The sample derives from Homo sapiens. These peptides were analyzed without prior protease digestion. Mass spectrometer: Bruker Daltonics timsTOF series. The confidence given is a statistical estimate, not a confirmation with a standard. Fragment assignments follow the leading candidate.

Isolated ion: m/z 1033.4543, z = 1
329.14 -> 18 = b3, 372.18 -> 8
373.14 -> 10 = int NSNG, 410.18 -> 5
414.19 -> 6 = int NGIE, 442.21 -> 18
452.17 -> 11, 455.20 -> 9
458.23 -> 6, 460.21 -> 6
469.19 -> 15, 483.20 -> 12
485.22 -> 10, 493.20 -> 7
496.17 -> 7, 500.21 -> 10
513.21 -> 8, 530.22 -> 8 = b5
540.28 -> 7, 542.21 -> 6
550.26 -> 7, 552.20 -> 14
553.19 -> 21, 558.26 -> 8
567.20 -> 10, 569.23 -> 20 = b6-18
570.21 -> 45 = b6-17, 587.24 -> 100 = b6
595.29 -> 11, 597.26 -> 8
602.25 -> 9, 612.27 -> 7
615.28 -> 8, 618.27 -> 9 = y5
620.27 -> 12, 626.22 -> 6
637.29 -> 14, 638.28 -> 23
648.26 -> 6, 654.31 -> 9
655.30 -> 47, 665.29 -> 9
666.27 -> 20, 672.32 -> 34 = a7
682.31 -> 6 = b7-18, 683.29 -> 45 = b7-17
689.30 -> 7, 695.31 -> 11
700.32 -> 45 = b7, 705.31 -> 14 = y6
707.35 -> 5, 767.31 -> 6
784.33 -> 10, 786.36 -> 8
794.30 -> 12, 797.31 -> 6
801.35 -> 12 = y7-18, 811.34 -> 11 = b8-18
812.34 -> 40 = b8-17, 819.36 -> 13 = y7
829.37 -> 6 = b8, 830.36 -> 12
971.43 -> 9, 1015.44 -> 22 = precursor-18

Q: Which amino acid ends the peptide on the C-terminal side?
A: Tryptophan, written W.

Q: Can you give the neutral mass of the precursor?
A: 1032.447 Da, found by subtracting 1.00728 from the m/z and multiplying the difference by 1.

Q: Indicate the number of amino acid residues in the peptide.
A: 9 residues long.

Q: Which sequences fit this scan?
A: DVNSNGIEW - 99%

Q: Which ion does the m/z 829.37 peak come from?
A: m/z 829.37 is labelled b8, which refers to the first 8 residues (DVNSNGIE), charge 1+.

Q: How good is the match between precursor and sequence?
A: Compared with the calculated m/z (1033.4585), the error amounts to -4.1 ppm.